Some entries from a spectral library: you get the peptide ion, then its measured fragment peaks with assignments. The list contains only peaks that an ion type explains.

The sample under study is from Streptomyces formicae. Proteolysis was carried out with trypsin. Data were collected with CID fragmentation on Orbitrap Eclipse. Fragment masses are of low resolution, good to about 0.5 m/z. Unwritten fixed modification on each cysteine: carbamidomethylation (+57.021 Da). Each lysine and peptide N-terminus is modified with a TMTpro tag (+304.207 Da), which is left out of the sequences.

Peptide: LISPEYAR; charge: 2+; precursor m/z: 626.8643
390.28 14 a1
409.22 76 y3
418.25 70 b1
531.43 40 b2
600.35 21 b3-H2O
617.82 41 parent-H2O 2+
618.39 48 b3
635.25 10 y5
722.33 51 y6
835.44 98 y7
836.60 8 y7 isotope
844.52 100 b5
845.42 10 b5 isotope
1007.56 19 b6
1078.57 35 b7
1079.67 8 b7 isotope
Estimated probability: 99%

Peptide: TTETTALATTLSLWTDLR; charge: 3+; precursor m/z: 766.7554
288.17 25 y2
403.25 27 y3
504.30 47 y4
505.25 18 y4 isotope
597.81 18 b9 2+
639.33 48 y11 2+ or b10-H2O 2+
672.38 14 y5-H2O
690.39 77 y5
695.86 100 y12 2+ or b11-H2O 2+
731.20 45 y13 2+
748.36 26 b12 2+
803.47 36 y6
872.51 17 y7-H2O
890.45 60 y7
897.91 20 b14 2+
909.45 13 b6
948.49 16 b15 2+
1003.52 25 y8
1063.05 18 b17 2+
Estimated probability: 99%

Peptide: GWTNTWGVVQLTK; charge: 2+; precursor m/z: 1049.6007
362.14 9 b1
451.31 44 y1
548.33 18 b2
552.42 46 y2
649.42 19 b3
665.43 46 y3
763.38 31 b4
775.56 17 y4-H2O
793.56 57 y4
846.48 13 b5-H2O
864.46 48 b5
892.57 65 y5
893.59 13 y5 isotope
991.71 14 y6
1022.53 21 a6
1031.56 20 y7-NH3
1107.56 32 b7
1178.65 8 a8
1206.63 89 b8
1207.60 17 b8 isotope
1234.75 45 y8
1235.78 11 y8 isotope
1305.64 100 b9
1306.65 14 b9 isotope
1335.84 24 y9
1433.71 50 b10
1434.76 11 b10 isotope
1449.82 28 y10
1546.84 58 b11
1547.90 17 b11 isotope
1550.91 33 y11
1647.99 18 b12
1736.91 8 y12
Estimated probability: 99%